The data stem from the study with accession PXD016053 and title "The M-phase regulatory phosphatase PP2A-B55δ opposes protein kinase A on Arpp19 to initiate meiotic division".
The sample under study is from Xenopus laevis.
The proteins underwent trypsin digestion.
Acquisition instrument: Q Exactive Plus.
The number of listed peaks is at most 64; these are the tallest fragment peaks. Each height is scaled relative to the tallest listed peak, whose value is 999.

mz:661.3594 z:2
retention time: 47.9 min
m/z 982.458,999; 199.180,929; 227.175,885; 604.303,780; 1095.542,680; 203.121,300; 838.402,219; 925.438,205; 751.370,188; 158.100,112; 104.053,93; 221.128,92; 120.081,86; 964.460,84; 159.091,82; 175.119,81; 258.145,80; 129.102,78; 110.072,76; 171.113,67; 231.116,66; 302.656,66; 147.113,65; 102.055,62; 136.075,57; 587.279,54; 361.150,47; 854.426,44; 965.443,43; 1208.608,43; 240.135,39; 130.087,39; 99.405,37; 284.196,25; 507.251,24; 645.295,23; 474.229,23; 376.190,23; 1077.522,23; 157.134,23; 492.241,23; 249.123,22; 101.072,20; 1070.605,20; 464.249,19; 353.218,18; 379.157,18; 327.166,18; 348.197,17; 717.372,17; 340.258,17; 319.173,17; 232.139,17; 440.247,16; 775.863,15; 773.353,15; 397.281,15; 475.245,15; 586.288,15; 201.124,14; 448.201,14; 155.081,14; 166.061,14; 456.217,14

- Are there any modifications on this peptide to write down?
  Modifications to report: none.

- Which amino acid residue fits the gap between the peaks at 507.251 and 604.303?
  The observed gap, 97.052, agrees with the residue mass of proline (P), 97.053.

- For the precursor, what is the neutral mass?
  Result 1320.704 Da; calc: (m/z − 1.00728) × 2.

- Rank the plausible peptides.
    ILIGSSFPTSSGR, probability 99%

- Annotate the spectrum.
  {"120.081": "imm. F", "171.113": "internal IG", "175.119": "y(1)", "199.180": "a(2)", "227.175": "b(2)", "232.139": "y(2)", "240.135": "internal IGS-H2O", "258.145": "internal IGS", "284.196": "internal LIG", "302.656": "y(6)++", "319.173": "y(3)", "340.258": "b(3)", "376.190": "y(7)++", "397.281": "b(4)", "507.251": "y(5)", "586.288": "y(6)-H2O", "587.279": "y(6)-NH3", "604.303": "y(6)", "751.370": "y(7)", "838.402": "y(8)", "925.438": "y(9)", "982.458": "y(10)", "1077.522": "y(11)-H2O", "1095.542": "y(11)"}

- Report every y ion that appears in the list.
  y1, y2, y3, y5, y6, y7, y8, y9, y10 and y11.

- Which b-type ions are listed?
  b2, b3 and b4.

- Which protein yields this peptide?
  protein-arginine deiminase (padi2.S, Q7ZWR3), residues 426 to 438 (other genes whose proteins hold it: 1).